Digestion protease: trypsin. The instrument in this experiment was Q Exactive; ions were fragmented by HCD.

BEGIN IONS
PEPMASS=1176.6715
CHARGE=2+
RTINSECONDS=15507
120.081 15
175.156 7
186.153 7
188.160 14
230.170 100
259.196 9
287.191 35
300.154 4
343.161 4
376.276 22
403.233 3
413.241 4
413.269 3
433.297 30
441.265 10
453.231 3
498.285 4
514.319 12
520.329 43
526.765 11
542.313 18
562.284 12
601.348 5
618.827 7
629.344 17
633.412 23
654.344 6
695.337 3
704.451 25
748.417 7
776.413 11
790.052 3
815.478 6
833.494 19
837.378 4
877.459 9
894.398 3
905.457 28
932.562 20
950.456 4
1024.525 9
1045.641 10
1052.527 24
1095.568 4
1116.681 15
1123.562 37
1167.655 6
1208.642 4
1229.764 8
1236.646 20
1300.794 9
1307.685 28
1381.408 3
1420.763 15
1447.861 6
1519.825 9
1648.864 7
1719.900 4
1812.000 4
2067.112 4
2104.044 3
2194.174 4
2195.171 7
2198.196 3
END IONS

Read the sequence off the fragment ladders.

Precursor record: m/z 1176.6715 | charge 2+ | neutral mass 2351.328 Da.

The y-ion series, read from the C-terminus, with a start of 19.018 (water plus a proton):
y1 376.276: +357.258 = K(+229.16)
y2 433.297: +57.021 = G
y3 520.329: +87.032 = S
y4 633.412: +113.083 = L/I
y5 704.451: +71.039 = A
y6 833.494: +129.043 = E
y7 932.562: +99.068 = V
y8 1045.641: +113.079 = L/I
y9 1116.681: +71.040 = A
y10 1229.764: +113.083 = L/I
y11 1300.794: +71.030 = A
y12 1447.861: +147.067 = F
Gap from the last y ion to MH+: 904.47 = a gap of unknown composition

b series (read from the N-terminus; start 1.007, a proton):
b1 287.191: +286.184 = G with the terminal +229.16
b3 441.265: +154.074 = a gap, perhaps G + P
b4 542.313: +101.048 = T
b5 629.344: +87.031 = S
b6 776.413: +147.069 = F
b7 905.457: +129.044 = E
b8 1052.527: +147.070 = F
b9 1123.562: +71.035 = A
b10 1236.646: +113.084 = L/I
b11 1307.685: +71.039 = A
b12 1420.763: +113.078 = L/I
b13 1519.825: +99.062 = V
b14 1648.864: +129.039 = E
b15 1719.900: +71.036 = A

So far the sequence reads (tmt)-G{154.074}TSFEFALALVEALSGK(tmt), with masses in place of the unread parts. Leu and Ile weigh the same, so both are written L.

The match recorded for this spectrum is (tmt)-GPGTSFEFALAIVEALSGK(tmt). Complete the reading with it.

154.074 Da is PG, whose residues add up to 154.074.
Peptide mass: 2351.314 Da (calculated).

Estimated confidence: confident, 99%
What each peak is:
y1: 376.28
y2: 433.30
y3: 520.33
y4: 633.41
y5: 704.45
y6: 833.49
y7: 932.56
y8: 1045.64
y9: 1116.68
y10: 1229.76
y11: 1300.79
y12: 1447.86
b1: 287.19
b3: 441.27
b4: 542.31
b5: 629.34
b6: 776.41
b7: 905.46
b8: 1052.53
b9: 1123.56
b10: 1236.65
b11: 1307.69
b12: 1420.76
b13: 1519.83
b14: 1648.86
b15: 1719.90
y6-18: 815.48
a1: 259.20
a3: 413.27
a4: 514.32
a5: 601.35
a6: 748.42
a7: 877.46
a8: 1024.53
a9: 1095.57
a10: 1208.64
p-18^2: 1167.66
int VEA: 300.15
int PGTS: 343.16
int FALA: 403.23
int AIVE: 413.24
imm. F: 120.08
whole tag: 230.17